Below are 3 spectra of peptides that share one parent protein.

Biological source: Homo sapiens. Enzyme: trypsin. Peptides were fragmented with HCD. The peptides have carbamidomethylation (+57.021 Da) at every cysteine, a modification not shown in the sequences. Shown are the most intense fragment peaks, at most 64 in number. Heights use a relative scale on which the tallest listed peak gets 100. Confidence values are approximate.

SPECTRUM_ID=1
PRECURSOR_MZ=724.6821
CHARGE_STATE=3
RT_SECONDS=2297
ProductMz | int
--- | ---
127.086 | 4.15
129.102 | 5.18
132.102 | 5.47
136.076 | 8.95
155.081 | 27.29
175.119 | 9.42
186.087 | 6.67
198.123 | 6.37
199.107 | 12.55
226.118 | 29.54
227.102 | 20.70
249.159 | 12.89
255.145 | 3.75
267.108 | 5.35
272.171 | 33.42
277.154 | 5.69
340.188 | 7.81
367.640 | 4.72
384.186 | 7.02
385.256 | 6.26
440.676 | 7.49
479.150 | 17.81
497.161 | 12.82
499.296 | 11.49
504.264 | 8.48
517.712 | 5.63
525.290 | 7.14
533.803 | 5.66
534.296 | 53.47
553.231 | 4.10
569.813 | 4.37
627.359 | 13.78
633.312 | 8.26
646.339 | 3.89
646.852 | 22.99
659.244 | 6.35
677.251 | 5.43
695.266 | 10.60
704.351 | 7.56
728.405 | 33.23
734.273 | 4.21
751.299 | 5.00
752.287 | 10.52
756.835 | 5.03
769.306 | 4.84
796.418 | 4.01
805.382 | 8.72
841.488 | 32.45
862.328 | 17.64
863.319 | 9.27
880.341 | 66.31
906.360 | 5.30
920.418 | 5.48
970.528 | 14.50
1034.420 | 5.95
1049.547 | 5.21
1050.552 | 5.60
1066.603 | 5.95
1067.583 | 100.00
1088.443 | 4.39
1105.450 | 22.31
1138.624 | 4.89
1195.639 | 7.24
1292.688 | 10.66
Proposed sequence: EHDDPTGQPGAPQ(deam)LTQNIPR
P(correct): 99%
Other possibilities: none
Fragment annotation: 127.086 = int. PG-CO | 155.081 = int. PG | 175.119 = y1 | 186.087 = int. GQ | 198.123 = int. QP-CO | 199.107 = int. PT | 226.118 = int. QP | 227.102 = int. PQ(deam) | 255.145 = y2-NH3 | 267.108 = b2 | 272.171 = y2 | 340.188 = int. PQ(deam)L | 367.640 = b7-H2O++ | 384.186 = int. PTGQ | 385.256 = y3 | 440.676 = b8++ | 479.150 = b4-H2O | 497.161 = b4 | 499.296 = y4 | 517.712 = b10++ | 525.290 = y9-H2O++ | 534.296 = y9++ | 553.231 = b11++ | 569.813 = y10++ | 627.359 = y5 | 646.852 = y12++ | 677.251 = b6-H2O | 695.266 = b6 | 728.405 = y6 | 734.273 = b7-H2O | 752.287 = b7 | 841.488 = y7 | 862.328 = b8-H2O | 863.319 = b8-NH3 | 880.341 = b8 | 970.528 = y8 | 1034.420 = b10 | 1050.552 = y9-NH3 | 1067.583 = y9 | 1105.450 = b11 | 1138.624 = y10 | 1195.639 = y11 | 1292.688 = y12

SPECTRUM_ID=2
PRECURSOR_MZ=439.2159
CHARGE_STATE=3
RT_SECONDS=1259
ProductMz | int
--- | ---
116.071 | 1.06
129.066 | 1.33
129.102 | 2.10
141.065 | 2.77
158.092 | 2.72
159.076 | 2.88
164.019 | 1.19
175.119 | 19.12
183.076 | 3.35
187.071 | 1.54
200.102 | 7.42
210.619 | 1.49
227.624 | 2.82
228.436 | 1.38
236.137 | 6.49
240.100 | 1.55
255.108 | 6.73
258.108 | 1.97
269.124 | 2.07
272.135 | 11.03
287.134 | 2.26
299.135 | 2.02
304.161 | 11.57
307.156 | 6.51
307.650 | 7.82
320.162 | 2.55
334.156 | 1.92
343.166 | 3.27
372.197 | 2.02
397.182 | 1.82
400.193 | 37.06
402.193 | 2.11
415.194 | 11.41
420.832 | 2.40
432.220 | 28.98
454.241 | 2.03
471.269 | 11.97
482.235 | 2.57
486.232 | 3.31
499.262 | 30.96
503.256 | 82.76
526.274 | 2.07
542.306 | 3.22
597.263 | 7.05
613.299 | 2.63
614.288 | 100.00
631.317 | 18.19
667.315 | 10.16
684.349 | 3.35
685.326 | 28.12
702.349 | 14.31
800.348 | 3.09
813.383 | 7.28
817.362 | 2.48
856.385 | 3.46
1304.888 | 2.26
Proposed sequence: DRQVDAQAQER
P(correct): 99%
Other possibilities: none
Fragment annotation: 158.092 = y1-NH3 | 159.076 = int. DA-CO | 175.119 = y1 | 187.071 = int. DA | 200.102 = int. AQ | 255.108 = b2-NH3 | 258.108 = int. QE | 272.135 = b2 | 287.134 = y2-NH3 | 299.135 = b5-NH3++ | 304.161 = y2 | 307.156 = y5-H2O++ | 307.650 = b5++ | 343.166 = b6++ | 372.197 = a3 | 400.193 = b3 | 415.194 = y3-NH3 | 432.220 = y3 | 471.269 = a4 | 482.235 = b4-NH3 | 486.232 = y4-NH3 | 499.262 = b4 | 503.256 = y4 | 597.263 = b5-NH3 | 613.299 = y5-H2O | 614.288 = b5 | 631.317 = y5 | 667.315 = b6-H2O | 685.326 = b6 | 702.349 = y6 | 800.348 = y7-NH3 | 813.383 = b7

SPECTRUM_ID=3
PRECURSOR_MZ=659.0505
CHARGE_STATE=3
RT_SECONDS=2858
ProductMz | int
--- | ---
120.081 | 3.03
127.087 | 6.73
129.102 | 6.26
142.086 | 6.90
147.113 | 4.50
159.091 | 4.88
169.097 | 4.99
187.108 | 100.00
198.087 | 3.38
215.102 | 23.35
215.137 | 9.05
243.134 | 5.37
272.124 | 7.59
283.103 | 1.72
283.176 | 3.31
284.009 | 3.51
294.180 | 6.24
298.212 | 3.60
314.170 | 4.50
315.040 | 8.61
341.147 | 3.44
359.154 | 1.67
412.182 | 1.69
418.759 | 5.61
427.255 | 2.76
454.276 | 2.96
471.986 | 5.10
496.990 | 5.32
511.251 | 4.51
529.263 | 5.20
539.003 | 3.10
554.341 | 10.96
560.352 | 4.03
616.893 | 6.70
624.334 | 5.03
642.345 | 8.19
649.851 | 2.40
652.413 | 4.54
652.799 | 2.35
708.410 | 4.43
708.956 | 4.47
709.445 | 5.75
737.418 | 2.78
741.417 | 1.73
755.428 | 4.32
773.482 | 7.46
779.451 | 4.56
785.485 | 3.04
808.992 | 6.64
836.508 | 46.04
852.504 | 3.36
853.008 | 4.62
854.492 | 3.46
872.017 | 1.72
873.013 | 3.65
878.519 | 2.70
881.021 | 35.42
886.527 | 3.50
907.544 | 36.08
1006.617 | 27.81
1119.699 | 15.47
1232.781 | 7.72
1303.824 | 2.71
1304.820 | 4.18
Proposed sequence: DVGSAELALLVAPGKPRPGK
P(correct): 99%
Other possibilities: none
Fragment annotation: 129.102 = y1-H2O | 147.113 = y1 | 169.097 = int. AP | 187.108 = a2 | 215.102 = b2 | 215.137 = int. EL-CO | 243.134 = int. EL | 272.124 = b3 | 283.176 = y3-H2O | 298.212 = int. LAL | 314.170 = int. AEL | 341.147 = b4-H2O | 359.154 = b4 | 412.182 = b5-H2O | 418.759 = y8++ | 427.255 = int. ELAL | 454.276 = y9++ | 554.341 = y5 | 560.352 = y11++ | 616.893 = y12++ | 652.413 = y13++ | 708.956 = y14++ | 773.482 = y15++ | 808.992 = y16++ | 836.508 = y8 | 852.504 = y17++ | 853.008 = y17++ isotope | 872.017 = y18-H2O++ | 881.021 = y18++ | 907.544 = y9 | 1006.617 = y10 | 1119.699 = y11 | 1232.781 = y12 | 1303.824 = y13 | 1304.820 = y13 isotope

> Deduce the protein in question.
Zinc finger protein 488 (ZNF488, Q96MN9).

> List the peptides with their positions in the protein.
DVGSAELALLVAPGKPRPGK (68-87), DRQVDAQAQER (110-120), EHDDPTGQPGAPQLTQNIPR (121-140).

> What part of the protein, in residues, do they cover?
The coverage comes to 51 of 340 residues, or 15%.